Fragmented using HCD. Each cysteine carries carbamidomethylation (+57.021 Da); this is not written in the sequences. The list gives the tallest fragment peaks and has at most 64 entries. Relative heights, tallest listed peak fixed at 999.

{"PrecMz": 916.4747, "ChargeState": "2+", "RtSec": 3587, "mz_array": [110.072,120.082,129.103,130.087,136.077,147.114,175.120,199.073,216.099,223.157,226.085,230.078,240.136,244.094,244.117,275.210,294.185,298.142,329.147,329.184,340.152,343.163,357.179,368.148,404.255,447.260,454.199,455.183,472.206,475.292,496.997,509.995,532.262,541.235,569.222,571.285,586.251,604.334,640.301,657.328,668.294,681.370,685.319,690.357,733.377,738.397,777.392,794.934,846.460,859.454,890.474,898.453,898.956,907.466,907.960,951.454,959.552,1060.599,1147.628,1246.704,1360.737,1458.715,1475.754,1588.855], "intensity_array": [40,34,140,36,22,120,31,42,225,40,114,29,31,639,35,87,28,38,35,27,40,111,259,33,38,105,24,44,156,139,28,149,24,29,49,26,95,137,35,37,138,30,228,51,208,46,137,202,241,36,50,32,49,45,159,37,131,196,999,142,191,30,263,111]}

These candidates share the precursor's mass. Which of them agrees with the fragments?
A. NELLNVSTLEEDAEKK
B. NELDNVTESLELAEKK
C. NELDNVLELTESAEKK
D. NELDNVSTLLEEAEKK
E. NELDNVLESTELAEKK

D, which is NELDNVSTLLEEAEKK. Compare the matched b and y ions: 11 for A, 17 for B, 17 for C, 22 for D and 17 for E.

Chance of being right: 99%
Ion assignments: y1 = 147.11 | y2 = 275.21 | y3 = 404.26 | y4 = 475.29 | y5 = 604.33 | y6 = 733.38 | y7 = 846.46 | y8 = 959.55 | y9 = 1060.60 | y10 = 1147.63 | y11 = 1246.70 | y12 = 1360.74 | y13 = 1475.75 | y13(2+) = 738.40 | y14 = 1588.86 | y14(2+) = 794.93 | y15(2+) = 859.45 | b2 = 244.09 | b3 = 357.18 | b4 = 472.21 | b5 = 586.25 | b6 = 685.32 | y1-18 = 129.10 | y1-17 = 130.09 | b2-18 = 226.09 | b3-17 = 340.15 | b4-18 = 454.20 | b4-17 = 455.18 | b5-17 = 569.22 | b6-17 = 668.29 | a2 = 216.10 | a3 = 329.18 | a6 = 657.33 | prec-18(2+) = 907.47 | prec-17(2+) = 907.96 | internal DN = 230.08 | internal DNV = 329.15 | internal LDN = 343.16